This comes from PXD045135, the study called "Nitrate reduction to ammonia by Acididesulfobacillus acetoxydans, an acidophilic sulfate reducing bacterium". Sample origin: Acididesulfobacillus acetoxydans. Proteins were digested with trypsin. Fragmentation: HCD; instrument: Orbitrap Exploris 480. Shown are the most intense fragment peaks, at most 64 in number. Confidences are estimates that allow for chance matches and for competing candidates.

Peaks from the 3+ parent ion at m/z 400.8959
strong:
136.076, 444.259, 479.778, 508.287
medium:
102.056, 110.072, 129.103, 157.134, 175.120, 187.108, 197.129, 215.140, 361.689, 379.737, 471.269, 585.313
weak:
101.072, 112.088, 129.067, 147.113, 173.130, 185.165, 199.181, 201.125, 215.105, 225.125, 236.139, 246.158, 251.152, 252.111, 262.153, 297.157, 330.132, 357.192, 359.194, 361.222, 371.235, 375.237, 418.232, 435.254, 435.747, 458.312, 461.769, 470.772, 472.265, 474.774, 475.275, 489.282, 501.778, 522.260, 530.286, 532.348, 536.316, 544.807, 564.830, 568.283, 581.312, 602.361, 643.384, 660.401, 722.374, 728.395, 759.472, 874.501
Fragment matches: 175.120 y1 +R; 262.153 y2 +S; 361.222 y3 +V; 489.282 y4 +Q; 602.361 y5 +L; 379.737 y6(2+) +R; 444.259 y7(2+) +E; 479.778 y8(2+) +A; 536.316 y9(2+) +L; 471.269 y4-H2O; 236.139 y4-H2O(2+); 435.254 y7-H2O(2+); 435.747 y7-NH3(2+); 470.772 y8-H2O(2+); 225.125 b2-H2O; 581.312 b5-H2O; 102.056 a1; 215.140 a2; 187.108 int(VS); 357.192 int(AER); 101.072 Imm-Q; 112.088 Imm-R-NH3
Ranking: {"ELAERLQVSR": "confident"}
Modifications: none
Molecular formula: C50H89N17O17
Calculated mass: 1199.6622 Da
Intensity explained: 47%
Cleavages seen: 9 of 9
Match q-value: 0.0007
Precursor neutral mass: 1199.666 Da
Residues the ladder does not order: none
Apparently also in the isolation window: KTEYELLHNPQAR (4+), giving 246.158 y2; 359.194 b3; 522.260 b4; 585.313 y5; 722.374 y6